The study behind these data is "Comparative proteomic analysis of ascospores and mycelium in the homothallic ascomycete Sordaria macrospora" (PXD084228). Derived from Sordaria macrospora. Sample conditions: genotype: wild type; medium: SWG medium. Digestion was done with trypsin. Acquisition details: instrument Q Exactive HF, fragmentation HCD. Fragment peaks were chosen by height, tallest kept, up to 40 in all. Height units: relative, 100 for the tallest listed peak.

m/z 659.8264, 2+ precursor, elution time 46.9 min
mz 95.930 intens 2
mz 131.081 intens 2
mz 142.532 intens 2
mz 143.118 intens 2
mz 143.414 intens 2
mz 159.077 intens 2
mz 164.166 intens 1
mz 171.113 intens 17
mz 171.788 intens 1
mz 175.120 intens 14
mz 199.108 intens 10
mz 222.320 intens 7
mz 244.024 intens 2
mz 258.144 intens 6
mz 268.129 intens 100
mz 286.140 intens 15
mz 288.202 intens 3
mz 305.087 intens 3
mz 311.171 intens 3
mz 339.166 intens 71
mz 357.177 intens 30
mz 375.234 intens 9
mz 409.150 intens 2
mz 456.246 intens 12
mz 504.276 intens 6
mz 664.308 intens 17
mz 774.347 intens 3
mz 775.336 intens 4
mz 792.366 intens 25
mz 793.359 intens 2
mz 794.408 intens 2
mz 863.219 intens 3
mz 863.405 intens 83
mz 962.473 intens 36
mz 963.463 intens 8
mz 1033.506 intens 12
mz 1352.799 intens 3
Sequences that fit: {"(+27.99)-GLSAVAQC(+57.02)ESLR": 0.85, "GLS(+27.99)AVAQC(+57.02)ESLR": 0.05}
Formula: C53H91N17O20S | Matched intensity: 91% | Cleavages seen: 10 of 11 | Protein match: 40S ribosomal protein S3 (SMACR_01921, A0A8S8ZF38) | Location: 98-109 | Residues whose order the peaks leave open: G1-L2
Identified fragments (top candidate): 175.120 (y1 +R) | 288.202 (y2 +L) | 375.234 (y3 +S) | 504.276 (y4 +E) | 664.308 (y5 +C(+57.02)) | 792.366 (y6 +Q) | 863.405 (y7 +A) | 962.473 (y8 +V) | 1033.506 (y9 +A) | 199.108 (b2 +(+27.99)-GL) | 286.140 (b3 +S) | 357.177 (b4 +A) | 456.246 (b5 +V) | 774.347 (y6-H2O) | 775.336 (y6-NH3) | 268.129 (b3-H2O) | 339.166 (b4-H2O) | 171.113 (a2) | 258.144 (a3) | 131.081 (internal-SA-CO) | 159.077 (internal-SA)